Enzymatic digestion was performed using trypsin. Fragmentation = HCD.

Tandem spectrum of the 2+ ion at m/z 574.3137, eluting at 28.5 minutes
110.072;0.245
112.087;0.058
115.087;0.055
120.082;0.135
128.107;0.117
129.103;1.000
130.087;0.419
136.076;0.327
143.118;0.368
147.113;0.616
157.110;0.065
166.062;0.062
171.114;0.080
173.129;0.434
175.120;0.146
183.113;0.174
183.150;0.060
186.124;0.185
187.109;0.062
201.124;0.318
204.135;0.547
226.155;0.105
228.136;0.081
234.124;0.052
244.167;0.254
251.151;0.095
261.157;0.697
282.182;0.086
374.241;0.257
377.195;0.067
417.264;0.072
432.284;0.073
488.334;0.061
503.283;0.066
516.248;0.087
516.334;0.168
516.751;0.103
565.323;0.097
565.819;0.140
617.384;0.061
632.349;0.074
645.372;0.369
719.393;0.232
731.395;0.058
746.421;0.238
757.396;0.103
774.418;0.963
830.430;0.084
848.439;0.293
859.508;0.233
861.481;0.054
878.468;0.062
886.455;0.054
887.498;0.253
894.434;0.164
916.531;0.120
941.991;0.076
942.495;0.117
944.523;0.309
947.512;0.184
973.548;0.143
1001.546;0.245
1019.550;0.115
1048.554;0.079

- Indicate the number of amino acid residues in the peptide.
  11 residues long.

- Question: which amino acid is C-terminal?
  K, that is, lysine.

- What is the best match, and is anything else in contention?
  VTVESAEATLK - very high

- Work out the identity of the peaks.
  147.113: y1, 432.284: y4, 719.393: y7, 848.439: y8, 947.512: y9, 1048.554: y10, 201.124: b2, 129.103: y1-H2O, 130.087: y1-NH3, 830.430: y8-H2O, 183.113: b2-H2O, 282.182: b3-H2O, 173.129: a2
Likely also present: RIFVEELGGK/2 at m/z 574.33, with 204.135: y2, 261.157: y3, 374.241: y4, 417.264: b3, 503.283: y5, 516.334: b4, 645.372: b5, 731.395: y7, 774.418: b6, 878.468: y8, 887.498: b7, 944.523: b8, 1001.546: b9